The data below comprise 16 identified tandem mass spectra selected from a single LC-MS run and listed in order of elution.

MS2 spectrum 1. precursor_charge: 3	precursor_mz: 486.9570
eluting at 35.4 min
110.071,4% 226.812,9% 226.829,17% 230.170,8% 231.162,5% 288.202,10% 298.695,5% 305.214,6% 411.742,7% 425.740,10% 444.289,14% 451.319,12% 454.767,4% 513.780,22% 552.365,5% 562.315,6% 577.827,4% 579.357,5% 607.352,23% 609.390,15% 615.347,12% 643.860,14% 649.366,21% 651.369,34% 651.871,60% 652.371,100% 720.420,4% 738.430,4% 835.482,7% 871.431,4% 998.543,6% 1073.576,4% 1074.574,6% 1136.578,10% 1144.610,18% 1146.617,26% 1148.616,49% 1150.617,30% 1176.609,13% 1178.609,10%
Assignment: [TMTpro]-RYPEGTK[TMTpro]
Match probability: 90%
Precursor mass error: +0.3 ppm
Matched intensity: 16%
Fragment matches: [(607.352, "b2-NH3"), (609.390, "y3"), (451.319, "y1"), (425.740, "b4^2"), (835.482, "y5"), (305.214, "intact tag"), (998.543, "y6"), (552.365, "y2"), (231.162, "b1^2"), (738.430, "y4"), (720.420, "y4-H2O")]

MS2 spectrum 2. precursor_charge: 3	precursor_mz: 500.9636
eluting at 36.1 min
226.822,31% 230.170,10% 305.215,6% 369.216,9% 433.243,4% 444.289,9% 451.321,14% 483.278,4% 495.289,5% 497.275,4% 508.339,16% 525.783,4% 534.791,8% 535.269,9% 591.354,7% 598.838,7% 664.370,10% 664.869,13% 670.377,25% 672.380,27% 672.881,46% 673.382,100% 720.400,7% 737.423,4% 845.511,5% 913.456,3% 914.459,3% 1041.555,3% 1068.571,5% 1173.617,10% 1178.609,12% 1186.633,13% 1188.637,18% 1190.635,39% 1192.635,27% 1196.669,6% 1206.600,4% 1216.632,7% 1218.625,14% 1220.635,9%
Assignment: [TMTpro]-RFEQQGK[TMTpro]
Match probability: 90%
Precursor mass error: -1.1 ppm
Matched intensity: 15%
Fragment matches: [(508.339, "y2"), (451.321, "y1"), (369.216, "b3^2"), (720.400, "b3-NH3"), (591.354, "b2-NH3"), (305.215, "intact tag"), (495.289, "p-NH3^3"), (525.783, "b6^2"), (433.243, "b4^2"), (737.423, "b3"), (497.275, "b5^2")]

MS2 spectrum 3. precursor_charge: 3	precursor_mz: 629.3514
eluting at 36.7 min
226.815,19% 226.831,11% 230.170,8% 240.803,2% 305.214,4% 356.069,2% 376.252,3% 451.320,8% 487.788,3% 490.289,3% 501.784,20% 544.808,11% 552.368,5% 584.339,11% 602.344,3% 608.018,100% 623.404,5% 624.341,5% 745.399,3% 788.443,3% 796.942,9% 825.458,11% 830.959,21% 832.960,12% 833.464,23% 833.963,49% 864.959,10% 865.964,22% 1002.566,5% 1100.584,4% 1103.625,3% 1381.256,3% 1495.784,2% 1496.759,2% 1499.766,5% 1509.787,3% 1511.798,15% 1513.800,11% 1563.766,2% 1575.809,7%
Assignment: [TMTpro]-ANQRLDNM[Oxidation]ATK[TMTpro]
Match probability: 90%
Precursor mass error: -0.7 ppm
Matched intensity: 34%
Fragment matches: [(608.018, "p-CH4SO^3"), (501.784, "b6^2"), (451.320, "y1"), (623.404, "y3"), (1002.566, "b6"), (552.368, "y2"), (305.214, "intact tag"), (376.252, "b1"), (490.289, "b2")]

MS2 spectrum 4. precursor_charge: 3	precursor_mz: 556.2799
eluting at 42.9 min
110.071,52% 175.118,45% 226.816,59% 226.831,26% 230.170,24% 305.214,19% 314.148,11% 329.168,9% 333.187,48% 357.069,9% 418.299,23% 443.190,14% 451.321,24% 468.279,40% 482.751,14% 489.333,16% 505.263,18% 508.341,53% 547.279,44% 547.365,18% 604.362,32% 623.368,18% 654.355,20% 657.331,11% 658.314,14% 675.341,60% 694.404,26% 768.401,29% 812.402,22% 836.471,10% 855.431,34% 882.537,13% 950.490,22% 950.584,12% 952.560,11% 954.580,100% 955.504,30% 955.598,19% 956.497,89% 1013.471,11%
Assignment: [TMTpro]-YWNSHQVDSAR
Match probability: 99%
Precursor mass error: -0.3 ppm
Matched intensity: 40%
Fragment matches: [(675.341, "y6"), (110.071, "imm H"), (333.187, "y3"), (175.118, "y1"), (547.279, "y5"), (468.279, "b1"), (855.431, "b4"), (768.401, "b3"), (812.402, "y7"), (654.355, "b2"), (305.214, "intact tag"), (658.314, "y6-NH3"), (1013.471, "y9"), (657.331, "y6-H2O"), (329.168, "y6-H2O^2")]

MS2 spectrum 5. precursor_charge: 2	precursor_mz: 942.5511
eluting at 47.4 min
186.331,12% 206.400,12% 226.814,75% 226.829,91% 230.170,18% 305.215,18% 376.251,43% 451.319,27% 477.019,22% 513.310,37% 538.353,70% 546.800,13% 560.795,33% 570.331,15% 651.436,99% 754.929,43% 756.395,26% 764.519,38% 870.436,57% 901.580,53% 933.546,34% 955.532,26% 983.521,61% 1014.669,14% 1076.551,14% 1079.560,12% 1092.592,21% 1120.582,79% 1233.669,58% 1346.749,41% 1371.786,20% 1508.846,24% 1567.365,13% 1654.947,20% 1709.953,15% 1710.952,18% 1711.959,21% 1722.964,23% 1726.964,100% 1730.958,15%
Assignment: [TMTpro]-AHGGENIHIISK[TMTpro]
Match probability: 99%
Precursor mass error: +0.1 ppm
Matched intensity: 66%
Fragment matches: [(651.436, "y3"), (1120.582, "b8"), (538.353, "y2"), (983.521, "b7"), (1233.669, "b9"), (870.436, "b6"), (901.580, "y5"), (754.929, "y11^2"), (376.251, "b1"), (1346.749, "b10"), (764.519, "y4"), (513.310, "b2"), (933.546, "p-H2O^2"), (560.795, "b8^2"), (451.319, "y1"), (955.532, "a7"), (756.395, "b5"), (1508.846, "y11"), (1092.592, "a8"), (1371.786, "y10"), (305.215, "intact tag"), (570.331, "b3"), (1014.669, "y6")]

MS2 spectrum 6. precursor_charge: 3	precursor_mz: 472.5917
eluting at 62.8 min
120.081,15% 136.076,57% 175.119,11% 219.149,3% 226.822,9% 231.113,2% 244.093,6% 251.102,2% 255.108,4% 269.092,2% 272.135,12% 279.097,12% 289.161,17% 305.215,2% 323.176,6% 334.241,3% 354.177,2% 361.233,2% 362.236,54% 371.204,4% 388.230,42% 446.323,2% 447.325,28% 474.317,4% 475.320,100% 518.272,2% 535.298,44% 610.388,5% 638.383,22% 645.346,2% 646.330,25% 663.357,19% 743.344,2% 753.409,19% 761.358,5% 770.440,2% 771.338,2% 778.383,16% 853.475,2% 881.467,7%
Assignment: [TMTpro]-GIYDQFVNR
Match probability: 99%
Precursor mass error: +0.2 ppm
Matched intensity: 92%
Fragment matches: [(475.320, "b2"), (136.076, "imm Y"), (362.236, "b1"), (535.298, "y4"), (388.230, "y3"), (447.325, "a2"), (646.330, "y5-NH3"), (638.383, "b3"), (663.357, "y5"), (753.409, "b4"), (289.161, "y2"), (778.383, "y6"), (120.081, "imm F"), (279.097, "internal YD"), (272.135, "y2-NH3"), (175.119, "y1"), (881.467, "b5"), (244.093, "internal DQ"), (761.358, "y6-NH3"), (610.388, "a3"), (371.204, "y3-NH3"), (334.241, "a1"), (518.272, "y4-NH3"), (251.102, "internal YD-CO"), (305.215, "intact tag"), (853.475, "a5")]

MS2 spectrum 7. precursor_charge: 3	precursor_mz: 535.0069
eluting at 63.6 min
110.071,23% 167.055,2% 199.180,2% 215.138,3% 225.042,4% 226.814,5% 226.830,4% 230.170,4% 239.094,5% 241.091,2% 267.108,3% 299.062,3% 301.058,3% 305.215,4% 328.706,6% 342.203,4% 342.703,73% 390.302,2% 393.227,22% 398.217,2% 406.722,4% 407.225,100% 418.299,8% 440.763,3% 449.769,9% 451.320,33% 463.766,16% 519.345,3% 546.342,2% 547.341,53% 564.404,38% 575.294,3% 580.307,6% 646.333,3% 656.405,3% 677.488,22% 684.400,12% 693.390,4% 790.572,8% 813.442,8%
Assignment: [TMTpro]-IEHEIIIK[TMTpro]
Match probability: 99%
Precursor mass error: -0.8 ppm
Matched intensity: 80%
Fragment matches: [(407.225, "b4^2"), (342.703, "b3^2"), (547.341, "b2"), (564.404, "y2"), (451.320, "y1"), (110.071, "imm H"), (677.488, "y3"), (463.766, "b5^2"), (684.400, "b3"), (813.442, "b4"), (418.299, "b1"), (790.572, "y4"), (305.215, "intact tag"), (267.108, "internal EH"), (519.345, "a2"), (656.405, "a3"), (390.302, "a1"), (398.217, "b4-H2O^2")]

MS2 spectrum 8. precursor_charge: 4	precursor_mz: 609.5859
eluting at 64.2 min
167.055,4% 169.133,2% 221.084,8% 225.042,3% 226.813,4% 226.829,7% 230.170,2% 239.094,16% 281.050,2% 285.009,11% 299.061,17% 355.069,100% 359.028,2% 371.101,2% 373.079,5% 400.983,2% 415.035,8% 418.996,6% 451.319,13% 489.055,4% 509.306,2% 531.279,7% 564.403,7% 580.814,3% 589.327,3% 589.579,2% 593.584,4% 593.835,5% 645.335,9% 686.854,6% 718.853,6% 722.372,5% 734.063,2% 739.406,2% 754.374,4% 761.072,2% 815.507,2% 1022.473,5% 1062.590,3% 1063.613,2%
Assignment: [TMTpro]-RPVSSDDVEM[Oxidation]AINHIK[TMTpro]
Match probability: 85%
Other contenders: [TMTpro]-RPVSSDDVEM[Oxidation]ALNHIK[TMTpro] [15%]
The I/L forms fit the peaks equally well.
Precursor mass error: +0.4 ppm
Matched intensity: 20%
Fragment matches (first sequence): [(451.319, "y1"), (645.335, "b9^2"), (564.403, "y2"), (531.279, "b7^2"), (718.853, "b10^2"), (593.835, "p-CH4SO^4+i"), (593.584, "p-CH4SO^4"), (754.374, "b11^2"), (580.814, "b8^2"), (815.507, "y4")]

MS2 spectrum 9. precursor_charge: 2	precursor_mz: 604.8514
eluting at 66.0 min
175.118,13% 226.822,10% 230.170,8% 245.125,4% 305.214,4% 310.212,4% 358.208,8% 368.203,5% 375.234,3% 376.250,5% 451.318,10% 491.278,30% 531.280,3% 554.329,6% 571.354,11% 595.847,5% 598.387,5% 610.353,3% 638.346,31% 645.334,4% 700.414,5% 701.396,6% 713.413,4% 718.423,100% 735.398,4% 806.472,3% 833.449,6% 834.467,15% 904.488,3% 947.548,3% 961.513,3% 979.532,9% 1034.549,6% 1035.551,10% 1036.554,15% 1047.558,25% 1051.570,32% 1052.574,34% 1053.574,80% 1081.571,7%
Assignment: [TMTpro]-ADFPVLSR
Match probability: 99%
Precursor mass error: -0.3 ppm
Matched intensity: 50%
Fragment matches: [(718.423, "y6"), (638.346, "b3"), (491.278, "b2"), (834.467, "b5"), (175.118, "y1"), (571.354, "y5"), (358.208, "y3-NH3"), (833.449, "y7"), (701.396, "y6-NH3"), (554.329, "y5-NH3"), (376.250, "b1"), (595.847, "p-H2O^2"), (700.414, "y6-H2O"), (245.125, "y2-NH3"), (310.212, "internal PVL"), (305.214, "intact tag"), (735.398, "b4"), (947.548, "b6"), (806.472, "a5"), (610.353, "a3"), (375.234, "y3")]

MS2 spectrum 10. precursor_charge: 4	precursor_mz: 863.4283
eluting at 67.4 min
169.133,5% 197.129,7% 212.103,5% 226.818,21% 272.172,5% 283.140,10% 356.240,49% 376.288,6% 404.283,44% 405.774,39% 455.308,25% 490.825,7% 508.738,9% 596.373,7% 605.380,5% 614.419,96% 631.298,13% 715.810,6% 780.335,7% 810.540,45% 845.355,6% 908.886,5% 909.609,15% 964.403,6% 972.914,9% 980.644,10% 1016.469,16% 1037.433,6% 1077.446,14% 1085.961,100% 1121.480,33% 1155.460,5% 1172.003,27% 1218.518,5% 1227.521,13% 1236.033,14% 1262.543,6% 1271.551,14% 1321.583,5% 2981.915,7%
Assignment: [TMTpro]-VPLPVVAQTAPEQQEENNADNRDNGGMPR
Match probability: 99%
Precursor mass error: -2.2 ppm
Matched intensity: 73%
Fragment matches: [(1085.961, "y19^2"), (614.419, "b3"), (810.540, "b5"), (404.283, "b1"), (1121.480, "y20^2"), (1172.003, "y21^2"), (1016.469, "y9"), (909.609, "b6"), (1236.033, "y22^2"), (1077.446, "y19-NH3^2"), (1271.551, "y23^2"), (1227.521, "y22-NH3^2"), (631.298, "y6"), (980.644, "b7"), (508.738, "y9^2"), (972.914, "y17^2"), (780.335, "y14^2"), (197.129, "internal PV"), (1262.543, "y23-H2O^2"), (1037.433, "y18^2"), (715.810, "y13^2"), (964.403, "y17-NH3^2"), (376.288, "a1"), (169.133, "internal PV-CO"), (908.886, "y16^2"), (272.172, "y2")]

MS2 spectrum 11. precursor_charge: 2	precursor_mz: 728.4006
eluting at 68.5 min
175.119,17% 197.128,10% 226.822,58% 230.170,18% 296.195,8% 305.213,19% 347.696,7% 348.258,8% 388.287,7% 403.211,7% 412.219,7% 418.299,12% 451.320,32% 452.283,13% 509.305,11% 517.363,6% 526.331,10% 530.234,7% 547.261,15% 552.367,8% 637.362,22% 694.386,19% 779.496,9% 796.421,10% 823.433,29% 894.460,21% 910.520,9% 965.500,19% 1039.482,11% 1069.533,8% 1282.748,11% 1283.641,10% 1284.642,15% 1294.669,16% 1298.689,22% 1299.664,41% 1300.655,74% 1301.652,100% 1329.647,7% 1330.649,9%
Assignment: [TMTpro]-AQEYMAAVIR
Match probability: 90%
Precursor mass error: -0.7 ppm
Matched intensity: 8%
Fragment matches: [(305.213, "intact tag"), (175.119, "y1"), (796.421, "b4"), (1069.533, "b7"), (348.258, "a1")]

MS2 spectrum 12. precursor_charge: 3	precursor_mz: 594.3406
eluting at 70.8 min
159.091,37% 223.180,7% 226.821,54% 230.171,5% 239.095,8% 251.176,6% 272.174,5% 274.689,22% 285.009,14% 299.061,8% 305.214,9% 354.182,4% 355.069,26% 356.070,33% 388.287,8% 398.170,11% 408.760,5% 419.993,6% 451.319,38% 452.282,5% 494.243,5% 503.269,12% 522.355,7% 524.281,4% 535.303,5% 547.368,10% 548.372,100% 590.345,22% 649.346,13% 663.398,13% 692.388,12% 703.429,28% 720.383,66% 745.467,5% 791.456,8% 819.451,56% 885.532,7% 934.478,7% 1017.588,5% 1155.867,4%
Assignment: [TMTpro]-TEGGAVWLDPK[TMTpro]
Match probability: 99%
Precursor mass error: -0.9 ppm
Matched intensity: 54%
Fragment matches: [(548.372, "y2"), (720.383, "b5"), (819.451, "b6"), (451.319, "y1"), (159.091, "imm W"), (274.689, "y2^2"), (649.346, "b4"), (663.398, "y3"), (692.388, "a5"), (305.214, "intact tag"), (791.456, "a6"), (535.303, "b2")]

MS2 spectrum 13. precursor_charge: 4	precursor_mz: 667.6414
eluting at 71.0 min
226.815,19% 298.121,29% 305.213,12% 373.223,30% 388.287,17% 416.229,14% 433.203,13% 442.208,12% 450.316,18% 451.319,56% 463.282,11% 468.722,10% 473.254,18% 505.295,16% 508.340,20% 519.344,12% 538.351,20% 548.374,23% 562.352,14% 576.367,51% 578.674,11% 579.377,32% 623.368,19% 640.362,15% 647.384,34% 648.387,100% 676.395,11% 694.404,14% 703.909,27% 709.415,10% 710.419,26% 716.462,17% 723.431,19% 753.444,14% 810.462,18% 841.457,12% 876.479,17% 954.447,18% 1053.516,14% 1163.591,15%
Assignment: [TMTpro]-TGIPDADK[TMTpro]VNIQIADGK[TMTpro]
Match probability: 99%
Precursor mass error: -2.2 ppm
Matched intensity: 32%
Fragment matches: [(451.319, "y1"), (576.367, "b3"), (703.909, "b8^2"), (548.374, "a3"), (508.340, "y2"), (623.368, "y3"), (810.462, "b10^2"), (694.404, "y4"), (753.444, "b9^2"), (305.213, "intact tag"), (463.282, "b2"), (676.395, "y4-H2O")]

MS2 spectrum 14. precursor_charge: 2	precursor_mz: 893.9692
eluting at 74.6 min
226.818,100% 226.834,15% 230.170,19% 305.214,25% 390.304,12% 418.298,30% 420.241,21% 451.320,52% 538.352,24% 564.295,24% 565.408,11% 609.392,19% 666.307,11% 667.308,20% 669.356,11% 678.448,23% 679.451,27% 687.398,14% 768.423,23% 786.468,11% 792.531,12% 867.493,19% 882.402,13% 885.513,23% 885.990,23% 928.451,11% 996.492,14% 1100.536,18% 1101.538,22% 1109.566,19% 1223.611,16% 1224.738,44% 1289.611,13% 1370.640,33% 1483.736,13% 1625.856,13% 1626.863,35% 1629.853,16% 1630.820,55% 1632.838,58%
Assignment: [TMTpro]-LGPDVYQTFTEGR
Match probability: 90%
Precursor mass error: +0.9 ppm
Matched intensity: 14%
Fragment matches: [(418.298, "b1"), (305.214, "intact tag"), (1101.538, "y9+i"), (1100.536, "y9"), (687.398, "b4"), (390.304, "a1"), (786.468, "b5")]

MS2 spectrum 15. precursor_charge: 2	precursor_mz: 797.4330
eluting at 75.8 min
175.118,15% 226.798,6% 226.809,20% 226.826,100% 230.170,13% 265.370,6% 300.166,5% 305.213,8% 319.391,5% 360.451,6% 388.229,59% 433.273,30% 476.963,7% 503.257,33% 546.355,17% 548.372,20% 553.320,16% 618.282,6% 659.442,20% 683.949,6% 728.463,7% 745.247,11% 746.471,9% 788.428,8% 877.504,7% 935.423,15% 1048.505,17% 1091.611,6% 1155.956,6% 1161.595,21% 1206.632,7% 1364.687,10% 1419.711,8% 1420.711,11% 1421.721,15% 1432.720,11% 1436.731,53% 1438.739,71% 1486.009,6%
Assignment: [TMTpro]-QILSMVDDAAAR
Match probability: 99%
Precursor mass error: -0.1 ppm
Matched intensity: 42%
Fragment matches: [(388.229, "y4"), (503.257, "y5"), (433.273, "b1"), (1161.595, "y11"), (659.442, "b3"), (1048.505, "y10"), (546.355, "b2"), (935.423, "y9"), (175.118, "y1"), (746.471, "b4"), (788.428, "p-H2O^2"), (305.213, "intact tag"), (1206.632, "b8"), (728.463, "b4-H2O"), (877.504, "b5"), (618.282, "y6"), (1091.611, "b7"), (300.166, "y3-NH3")]

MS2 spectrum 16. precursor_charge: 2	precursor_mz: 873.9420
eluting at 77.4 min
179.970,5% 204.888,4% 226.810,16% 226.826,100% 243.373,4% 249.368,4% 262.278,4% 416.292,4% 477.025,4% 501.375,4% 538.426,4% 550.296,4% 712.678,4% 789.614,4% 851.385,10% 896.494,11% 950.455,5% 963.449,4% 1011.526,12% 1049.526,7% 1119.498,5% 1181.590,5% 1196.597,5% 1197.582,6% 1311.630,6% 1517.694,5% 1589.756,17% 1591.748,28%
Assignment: [TMTpro]-MNADDVVFTFQR
Match probability: 99%
Precursor mass error: -2.1 ppm
Matched intensity: 23%
Fragment matches: [(1011.526, "y8"), (896.494, "y7"), (851.385, "b5"), (1049.526, "b7"), (1197.582, "y10"), (1311.630, "y11"), (950.455, "b6"), (1196.597, "b8"), (550.296, "b2")]

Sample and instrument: Proteolysis: trypsin. Recorded on Orbitrap Fusion Lumos.